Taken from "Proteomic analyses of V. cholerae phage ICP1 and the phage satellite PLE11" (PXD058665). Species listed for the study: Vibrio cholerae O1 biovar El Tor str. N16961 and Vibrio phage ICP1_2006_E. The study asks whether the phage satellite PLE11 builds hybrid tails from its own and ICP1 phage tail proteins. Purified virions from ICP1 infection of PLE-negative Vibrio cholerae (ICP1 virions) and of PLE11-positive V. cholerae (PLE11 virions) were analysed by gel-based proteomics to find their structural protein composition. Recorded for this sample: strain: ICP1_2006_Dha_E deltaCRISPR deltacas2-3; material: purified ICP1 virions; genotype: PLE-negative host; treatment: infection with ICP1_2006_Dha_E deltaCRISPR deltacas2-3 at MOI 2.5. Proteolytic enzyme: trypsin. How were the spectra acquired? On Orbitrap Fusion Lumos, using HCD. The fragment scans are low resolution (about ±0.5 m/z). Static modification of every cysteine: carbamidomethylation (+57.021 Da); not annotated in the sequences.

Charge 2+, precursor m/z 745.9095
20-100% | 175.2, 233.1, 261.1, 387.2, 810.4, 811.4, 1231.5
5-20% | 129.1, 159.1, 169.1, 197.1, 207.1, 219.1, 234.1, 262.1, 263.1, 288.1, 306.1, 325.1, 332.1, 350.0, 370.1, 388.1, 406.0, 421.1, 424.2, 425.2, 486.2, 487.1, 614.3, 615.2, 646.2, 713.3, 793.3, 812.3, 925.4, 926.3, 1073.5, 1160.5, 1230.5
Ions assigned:
  810.4 y7
  233.1 a2
  261.1 b2
  175.2 y1
  387.2 y3
  406.0 y7(2+)
  486.2 y4
  614.3 y5
  370.1 y3-NH3
  332.1 b3
  925.4 y8
  793.3 y7-NH3
  487.1 y4 M+1
  713.3 y6
  1230.5 y11
Possible identities:
#1 LFASFDPVKVPDR - near certain
Modified residues: none; Chemical formula: C70H107N17O19; Intensity explained: 50%; Bond coverage: 9 of 12; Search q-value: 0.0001; Observed mass: 1489.804 Da; Order not shown by the fragments: L1-F2, S4-F5, P11-D12